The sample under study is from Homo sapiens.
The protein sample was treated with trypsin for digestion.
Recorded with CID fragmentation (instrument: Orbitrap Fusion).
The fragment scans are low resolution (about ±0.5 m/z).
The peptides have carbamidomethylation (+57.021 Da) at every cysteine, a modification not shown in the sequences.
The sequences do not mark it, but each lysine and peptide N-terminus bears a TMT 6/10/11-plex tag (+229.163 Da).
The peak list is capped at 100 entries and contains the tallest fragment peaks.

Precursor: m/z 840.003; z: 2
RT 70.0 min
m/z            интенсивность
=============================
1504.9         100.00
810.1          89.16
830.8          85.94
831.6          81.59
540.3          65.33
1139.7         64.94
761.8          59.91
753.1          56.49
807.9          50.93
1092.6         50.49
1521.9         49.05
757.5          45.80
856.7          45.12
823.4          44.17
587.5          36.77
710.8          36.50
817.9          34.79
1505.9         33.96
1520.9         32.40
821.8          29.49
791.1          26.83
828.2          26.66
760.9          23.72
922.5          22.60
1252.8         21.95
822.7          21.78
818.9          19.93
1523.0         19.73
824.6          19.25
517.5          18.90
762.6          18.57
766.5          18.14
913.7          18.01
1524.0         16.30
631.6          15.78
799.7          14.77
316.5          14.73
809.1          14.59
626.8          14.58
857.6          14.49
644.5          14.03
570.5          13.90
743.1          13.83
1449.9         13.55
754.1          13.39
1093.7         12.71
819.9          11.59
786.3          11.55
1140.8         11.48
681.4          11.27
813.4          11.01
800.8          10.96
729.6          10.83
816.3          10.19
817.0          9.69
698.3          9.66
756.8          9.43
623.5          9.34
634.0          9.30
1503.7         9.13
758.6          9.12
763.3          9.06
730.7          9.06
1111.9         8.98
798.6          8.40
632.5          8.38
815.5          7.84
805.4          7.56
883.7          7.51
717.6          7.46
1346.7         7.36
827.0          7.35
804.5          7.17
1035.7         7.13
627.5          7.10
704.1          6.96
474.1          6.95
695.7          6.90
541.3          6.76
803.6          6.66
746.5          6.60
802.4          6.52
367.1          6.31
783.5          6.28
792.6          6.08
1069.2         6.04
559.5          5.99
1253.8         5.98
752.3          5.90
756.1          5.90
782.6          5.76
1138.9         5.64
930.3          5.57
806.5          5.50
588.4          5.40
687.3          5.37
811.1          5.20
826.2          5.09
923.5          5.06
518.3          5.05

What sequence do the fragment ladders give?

Precursor (2+) at m/z 840.003: neutral mass 1677.991 Da.

y ladder as read from the C-terminus, with water plus a proton (19.018) as the base:
y? 540.3: +521.3 = unidentified residues
y? 766.5: +226.2 = a gap, perhaps E + P, or L/I + L/I
y? 823.4: +56.9 = G
y? 922.5: +99.1 = V
y? 1035.7: +113.2 = L/I
y? 1092.6: +56.9 = G
MH+ exceeds the last y ion by 586.4, corresponding to K(+229.16) with the terminal +229.16

Start at 1.007 (a proton) and follow the b series from the N-terminus:
b1 587.5: +586.5 = K(+229.16) with the terminal +229.16
b2 644.5: +57.0 = G
b3 757.5: +113.0 = L/I
b4 856.7: +99.2 = V
b5 913.7: +57.0 = G
b7 1139.7: +226.0 = a gap, perhaps E + P, or L/I + L/I
b8 1252.8: +113.1 = L/I
b10 1504.9: +252.1 = a gap, perhaps D + H
Step from the last b ion to MH+ less water: 156.1 = R

Sequence with mass gaps: KGLVG<226.0>L<252.1>R. Any L could be I.

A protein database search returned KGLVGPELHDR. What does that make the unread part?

- PE: calculated 226.095, observed 226.0
- HD: calculated 252.086, observed 252.1
Peptide mass: 1677.993 Da (calculated).

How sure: confident
Assignments: 540.3: y4; 541.3: y4 isotope; 559.5: a1; 570.5: b7++; 587.5: b1; 588.4: b1 isotope; 627.5: b2-NH3; 644.5: b2; 729.6: a3; 753.1: b10++; 757.5: b3; 758.6: b3 isotope; 766.5: y6; 805.4: y7-H2O; 823.4: y7; 830.8: precursor-H2O++; 856.7: b4; 857.6: b4 isotope; 913.7: b5; 922.5: y8; 923.5: y8 isotope; 1035.7: y9; 1092.6: y10; 1093.7: y10 isotope; 1139.7: b7; 1140.8: b7 isotope; 1252.8: b8; 1253.8: b8 isotope; 1504.9: b10; 1505.9: b10 isotope